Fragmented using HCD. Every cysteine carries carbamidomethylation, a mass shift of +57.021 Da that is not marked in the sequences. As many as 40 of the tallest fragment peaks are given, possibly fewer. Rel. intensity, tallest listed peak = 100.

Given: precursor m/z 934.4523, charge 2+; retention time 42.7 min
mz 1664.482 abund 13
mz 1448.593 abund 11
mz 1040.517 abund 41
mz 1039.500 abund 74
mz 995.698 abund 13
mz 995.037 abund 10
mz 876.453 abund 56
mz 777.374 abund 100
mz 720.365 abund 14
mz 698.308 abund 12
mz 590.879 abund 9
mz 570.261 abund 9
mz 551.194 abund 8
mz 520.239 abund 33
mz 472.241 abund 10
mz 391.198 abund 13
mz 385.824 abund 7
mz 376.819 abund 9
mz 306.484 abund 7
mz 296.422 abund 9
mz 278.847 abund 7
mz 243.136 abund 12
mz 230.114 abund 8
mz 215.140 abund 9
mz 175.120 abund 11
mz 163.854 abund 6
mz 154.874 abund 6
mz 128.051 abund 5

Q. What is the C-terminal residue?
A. Arginine, written R.

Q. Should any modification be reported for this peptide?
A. No, nothing to report.

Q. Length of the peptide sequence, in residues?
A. 16 residues.

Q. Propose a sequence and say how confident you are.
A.
* IETQEDIYVGSIETDR: very high, 99%

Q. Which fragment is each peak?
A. 175.120 = y1 | 391.198 = y3 | 520.239 = y4 | 720.365 = y6 | 777.374 = y7 | 876.453 = y8 | 1039.500 = y9 | 243.136 = b2 | 472.241 = b4 | 698.308 = b6-H2O | 215.140 = a2 | 230.114 = int. TQ

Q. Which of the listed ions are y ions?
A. y1, y3, y4, y6, y7, y8 and y9.

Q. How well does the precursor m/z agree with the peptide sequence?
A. That is an error of +2.9 ppm, since the calculated m/z is 934.4496.